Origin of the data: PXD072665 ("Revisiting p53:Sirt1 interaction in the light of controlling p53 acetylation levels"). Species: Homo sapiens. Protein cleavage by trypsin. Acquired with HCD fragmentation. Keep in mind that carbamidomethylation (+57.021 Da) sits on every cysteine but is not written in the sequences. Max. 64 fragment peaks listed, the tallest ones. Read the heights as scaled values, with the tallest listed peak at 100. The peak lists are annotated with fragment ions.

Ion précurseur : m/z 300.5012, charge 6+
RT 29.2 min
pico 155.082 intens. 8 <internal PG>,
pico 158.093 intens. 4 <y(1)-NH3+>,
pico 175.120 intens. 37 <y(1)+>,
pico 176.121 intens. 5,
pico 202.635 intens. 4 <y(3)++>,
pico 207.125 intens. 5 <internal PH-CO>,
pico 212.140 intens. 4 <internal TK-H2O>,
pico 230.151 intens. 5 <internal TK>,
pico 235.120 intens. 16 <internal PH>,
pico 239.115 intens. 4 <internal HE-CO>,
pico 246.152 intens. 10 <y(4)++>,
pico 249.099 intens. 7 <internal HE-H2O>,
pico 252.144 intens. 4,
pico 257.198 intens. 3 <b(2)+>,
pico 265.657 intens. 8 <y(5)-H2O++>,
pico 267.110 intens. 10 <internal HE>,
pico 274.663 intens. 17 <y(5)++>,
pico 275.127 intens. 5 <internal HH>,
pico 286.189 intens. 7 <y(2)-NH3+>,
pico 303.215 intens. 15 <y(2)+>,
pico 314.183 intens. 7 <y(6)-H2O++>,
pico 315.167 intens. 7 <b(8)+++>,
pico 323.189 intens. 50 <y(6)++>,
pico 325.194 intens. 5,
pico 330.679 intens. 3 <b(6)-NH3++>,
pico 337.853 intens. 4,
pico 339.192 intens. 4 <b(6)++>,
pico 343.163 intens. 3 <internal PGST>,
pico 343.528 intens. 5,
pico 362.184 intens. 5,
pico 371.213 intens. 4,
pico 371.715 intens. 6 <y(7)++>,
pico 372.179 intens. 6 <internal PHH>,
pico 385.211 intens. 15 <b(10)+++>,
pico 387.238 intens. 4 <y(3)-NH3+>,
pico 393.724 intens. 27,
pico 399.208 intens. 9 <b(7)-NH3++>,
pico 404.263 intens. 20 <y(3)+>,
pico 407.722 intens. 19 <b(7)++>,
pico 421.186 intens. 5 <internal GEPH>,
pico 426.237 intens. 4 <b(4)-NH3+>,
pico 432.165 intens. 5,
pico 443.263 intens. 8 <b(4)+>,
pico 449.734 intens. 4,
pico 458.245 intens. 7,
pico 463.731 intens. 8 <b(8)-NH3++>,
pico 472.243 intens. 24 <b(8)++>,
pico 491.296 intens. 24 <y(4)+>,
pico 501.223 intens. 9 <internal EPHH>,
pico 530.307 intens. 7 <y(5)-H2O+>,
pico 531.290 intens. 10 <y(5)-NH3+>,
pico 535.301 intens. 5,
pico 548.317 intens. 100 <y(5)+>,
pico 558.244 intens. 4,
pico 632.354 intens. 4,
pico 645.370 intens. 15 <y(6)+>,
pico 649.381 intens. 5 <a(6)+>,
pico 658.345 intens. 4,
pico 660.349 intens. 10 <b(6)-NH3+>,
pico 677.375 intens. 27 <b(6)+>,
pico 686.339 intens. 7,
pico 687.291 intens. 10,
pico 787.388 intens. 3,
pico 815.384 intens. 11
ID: KKGEPHHELPPGSTKR
P(correct): 99%
PTMs: none | Calculated mass: 1796.9646 Da | Precursor error: -0.6 ppm | Bonds covered: 12 of 15 | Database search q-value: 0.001 | From protein: Cellular tumor antigen p53 (TP53, P04637) | Location: 291-306 | Measured neutral mass: 1796.964 Da